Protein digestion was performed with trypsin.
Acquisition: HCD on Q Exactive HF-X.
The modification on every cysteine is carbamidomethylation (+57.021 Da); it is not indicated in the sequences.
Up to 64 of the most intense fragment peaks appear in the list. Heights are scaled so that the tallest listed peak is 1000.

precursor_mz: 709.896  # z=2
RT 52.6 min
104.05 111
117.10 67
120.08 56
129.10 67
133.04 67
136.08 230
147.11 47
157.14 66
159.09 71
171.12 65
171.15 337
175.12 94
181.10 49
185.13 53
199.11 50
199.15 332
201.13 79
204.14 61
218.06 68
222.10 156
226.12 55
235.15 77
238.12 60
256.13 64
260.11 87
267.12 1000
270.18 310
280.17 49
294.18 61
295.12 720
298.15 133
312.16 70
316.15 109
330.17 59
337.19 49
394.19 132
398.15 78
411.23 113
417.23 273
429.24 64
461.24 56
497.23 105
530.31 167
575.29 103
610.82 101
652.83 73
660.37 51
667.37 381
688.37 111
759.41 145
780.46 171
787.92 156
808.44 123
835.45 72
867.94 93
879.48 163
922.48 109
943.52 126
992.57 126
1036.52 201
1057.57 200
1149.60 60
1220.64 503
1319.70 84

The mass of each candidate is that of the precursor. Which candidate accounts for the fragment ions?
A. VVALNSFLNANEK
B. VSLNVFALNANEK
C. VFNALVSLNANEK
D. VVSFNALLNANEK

It is A, VVALNSFLNANEK. The number of matched b and y ions is 13 for A, 7 for B, 5 for C and 8 for D.

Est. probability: 0.99
Peak identities: immonium F (120.08) | y1-H2O (129.10) | y1 (147.11) | a2 (171.15) | b2 (199.15) | b3 (270.18) | y4 (461.24) | y5 (575.29) | y11++ (610.82) | y6 (688.37) | y7 (835.45) | y8 (922.48) | y9 (1036.52) | y10 (1149.60) | y11 (1220.64) | y12 (1319.70)
Probable second peptide in the scan: MYVCGPTVYNYIHIGNAR [z=3] - y1 (175.12) | b2 (295.12) | b3 (394.19) | y4 (417.23) | y5 (530.31) | y6 (667.37) | y7 (780.46) | y8 (943.52) | y9 (1057.57)